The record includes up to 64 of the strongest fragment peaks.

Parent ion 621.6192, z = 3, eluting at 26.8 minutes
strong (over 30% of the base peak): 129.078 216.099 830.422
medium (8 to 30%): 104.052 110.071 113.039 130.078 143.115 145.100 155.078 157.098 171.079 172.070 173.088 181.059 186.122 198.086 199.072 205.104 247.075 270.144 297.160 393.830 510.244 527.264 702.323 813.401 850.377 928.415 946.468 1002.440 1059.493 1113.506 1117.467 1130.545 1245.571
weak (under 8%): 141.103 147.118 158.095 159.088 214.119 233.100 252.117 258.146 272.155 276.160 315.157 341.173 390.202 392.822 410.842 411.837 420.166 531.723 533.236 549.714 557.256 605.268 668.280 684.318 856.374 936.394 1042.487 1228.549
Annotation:
276.160 → y2 +EK
390.202 → y3 +N
527.264 → y4 +H
830.422 → y6 +FR
1059.493 → y8 +ND
1130.545 → y9 +A
1245.571 → y10 +D
216.099 → b2 +TN
258.146 → y2-H2O
510.244 → y4-NH3
813.401 → y6-NH3
1042.487 → y8-NH3
1113.506 → y9-NH3
557.256 → y9-NH3^2
1228.549 → y10-NH3
198.086 → b2-H2O
199.072 → b2-NH3
297.160 → b3-H2O
850.377 → b15-NH3^2
214.119 → int NV
247.075 → int MD
104.052 → imm M
110.071 → imm H
Possible sequences:
1) TNVATMDANDFRHNEK, almost certain, 99%
Molecular formula: C76H119N25O28S
Monoisotopic mass: 1861.8377 Da
Bond coverage: 8 of 15
From protein: Isocitrate dehydrogenase [NADP] (icd, P50216)
Organism: Corynebacterium glutamicum
Neutral mass: 1861.836 Da
Order not fixed by the main ion series: T1-N2, V3-M6, N9-D10, F11-R12, E15-K16

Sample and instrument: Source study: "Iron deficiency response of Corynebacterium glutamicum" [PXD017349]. The biological material was derived from Corynebacterium glutamicum ATCC 13032. Sample conditions: strain: ATCC 13032; genotype: wild type; material: cells; medium: glucose minimal medium; time: late exponential phase; treatment: regular iron; dose: 36 µM iron. The protease used was trypsin. Instrument | TripleTOF 6600.